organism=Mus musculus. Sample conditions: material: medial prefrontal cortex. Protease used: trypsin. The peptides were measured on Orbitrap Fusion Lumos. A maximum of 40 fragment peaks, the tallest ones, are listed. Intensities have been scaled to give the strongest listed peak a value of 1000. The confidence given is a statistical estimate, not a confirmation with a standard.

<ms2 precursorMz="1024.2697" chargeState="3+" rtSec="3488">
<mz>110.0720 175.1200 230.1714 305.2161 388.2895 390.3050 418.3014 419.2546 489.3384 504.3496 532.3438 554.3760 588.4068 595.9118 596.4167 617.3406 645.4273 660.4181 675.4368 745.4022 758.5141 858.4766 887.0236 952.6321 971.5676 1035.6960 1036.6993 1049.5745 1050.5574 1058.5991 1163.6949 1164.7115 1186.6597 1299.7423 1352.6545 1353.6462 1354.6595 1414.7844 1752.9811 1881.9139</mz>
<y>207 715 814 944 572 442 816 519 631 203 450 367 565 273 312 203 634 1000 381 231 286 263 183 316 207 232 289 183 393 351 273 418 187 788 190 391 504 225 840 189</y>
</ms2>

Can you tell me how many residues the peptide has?
Length: 24 residues.

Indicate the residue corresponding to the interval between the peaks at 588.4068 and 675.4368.
Subtraction gives 87.0300, which matches the residue mass of serine (S) (87.0320).

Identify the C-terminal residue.
Arginine, written R.

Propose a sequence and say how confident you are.
[TMTpro]-IAVSK[TMTpro]PNGPLADLQSLLQSGAQVR 99%

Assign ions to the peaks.
cleaved tag 305.22, y17 1752.98, b1 418.30, y12 1299.74, y1 175.12, b2 489.34, b3 588.41, a1 390.31, b4 675.44, b5²⁺ 554.38, y10 1058.60, y8 858.48, y7 745.40, y13 1414.78, y9 971.57, y6 617.34, y11 1186.66

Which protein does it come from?
5'-3' exonuclease PLD3 (Pld3, O35405), residues 163 to 186.

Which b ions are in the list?
b1, b2, b3, b4 and b5.